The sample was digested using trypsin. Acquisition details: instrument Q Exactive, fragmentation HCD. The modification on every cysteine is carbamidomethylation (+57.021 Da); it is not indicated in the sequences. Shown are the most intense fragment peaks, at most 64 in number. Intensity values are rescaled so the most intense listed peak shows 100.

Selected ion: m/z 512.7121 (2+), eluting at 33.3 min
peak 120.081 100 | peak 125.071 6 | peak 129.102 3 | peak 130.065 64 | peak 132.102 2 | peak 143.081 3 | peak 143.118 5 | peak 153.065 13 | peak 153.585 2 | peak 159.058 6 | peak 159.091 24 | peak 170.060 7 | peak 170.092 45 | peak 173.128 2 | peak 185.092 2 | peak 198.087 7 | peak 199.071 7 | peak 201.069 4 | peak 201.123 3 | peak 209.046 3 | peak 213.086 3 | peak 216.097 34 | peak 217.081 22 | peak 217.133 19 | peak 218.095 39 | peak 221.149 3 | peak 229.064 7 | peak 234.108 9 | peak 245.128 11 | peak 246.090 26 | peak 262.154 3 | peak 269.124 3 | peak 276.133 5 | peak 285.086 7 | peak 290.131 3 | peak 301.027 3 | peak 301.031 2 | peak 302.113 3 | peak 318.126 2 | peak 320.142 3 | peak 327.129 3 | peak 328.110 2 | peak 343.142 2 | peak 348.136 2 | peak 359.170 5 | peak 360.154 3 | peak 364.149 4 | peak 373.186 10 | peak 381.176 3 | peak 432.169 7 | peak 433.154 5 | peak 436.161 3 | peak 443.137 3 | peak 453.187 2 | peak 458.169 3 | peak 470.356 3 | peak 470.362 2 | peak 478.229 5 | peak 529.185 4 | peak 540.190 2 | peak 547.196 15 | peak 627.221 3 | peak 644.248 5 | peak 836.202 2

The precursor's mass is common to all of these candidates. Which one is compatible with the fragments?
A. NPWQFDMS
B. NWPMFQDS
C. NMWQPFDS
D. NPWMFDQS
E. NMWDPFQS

(E)

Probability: 0.98
Marked peaks: [(120.081, "immonium F"), (159.091, "immonium W"), (185.092, "int. DP-CO"), (213.086, "int. DP"), (216.097, "y2-H2O"), (217.081, "y2-NH3"), (217.133, "int. PF-CO"), (218.095, "a2"), (229.064, "b2-NH3"), (234.108, "y2"), (245.128, "int. PF"), (246.090, "b2"), (276.133, "int. FQ"), (290.131, "int. MW-CO"), (302.113, "int. WD"), (318.126, "int. MW"), (360.154, "int. DPF"), (364.149, "y3-NH3"), (373.186, "int. PFQ"), (381.176, "y3"), (432.169, "b3"), (433.154, "int. MWD"), (478.229, "y4"), (529.185, "b4-H2O"), (547.196, "b4"), (627.221, "b5-NH3"), (644.248, "b5")]